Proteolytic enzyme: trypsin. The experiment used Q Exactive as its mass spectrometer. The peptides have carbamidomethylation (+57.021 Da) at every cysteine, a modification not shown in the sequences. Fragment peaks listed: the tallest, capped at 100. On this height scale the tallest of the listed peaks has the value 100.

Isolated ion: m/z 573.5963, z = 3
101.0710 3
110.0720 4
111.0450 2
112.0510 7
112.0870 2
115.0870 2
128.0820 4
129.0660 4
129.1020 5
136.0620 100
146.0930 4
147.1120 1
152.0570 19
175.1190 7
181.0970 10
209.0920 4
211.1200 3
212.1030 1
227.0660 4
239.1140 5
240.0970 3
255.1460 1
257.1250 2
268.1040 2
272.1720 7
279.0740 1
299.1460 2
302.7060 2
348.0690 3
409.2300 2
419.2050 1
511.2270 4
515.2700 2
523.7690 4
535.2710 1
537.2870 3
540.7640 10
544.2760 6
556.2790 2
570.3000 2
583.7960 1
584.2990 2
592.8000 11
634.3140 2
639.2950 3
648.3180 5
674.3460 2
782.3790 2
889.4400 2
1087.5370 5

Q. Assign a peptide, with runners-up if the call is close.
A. QQPT[Phospho]PPTSQHQHPR
Confidence: 99%
Runners-up: none in contention

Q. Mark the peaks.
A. 592.80 y10 2+, 175.12 y1, 272.17 y2, 544.28 y9 2+, 1087.54 y9, 239.11 b2-H2O, 110.07 Imm-H, 240.10 b2-NH3, 101.07 a1, 537.29 y4, 674.35 y5, 409.23 y3, 257.13 b2, 112.09 Imm-R-NH3, 889.44 y7, 584.30 y10-H2O 2+ isotope, 634.31 y11-H3PO4 2+, 535.27 y9-H2O 2+, 583.80 y10-H2O 2+, 255.15 y2-NH3

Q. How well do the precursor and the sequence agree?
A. With a calculated m/z of 573.5968, the error comes to -0.9 ppm.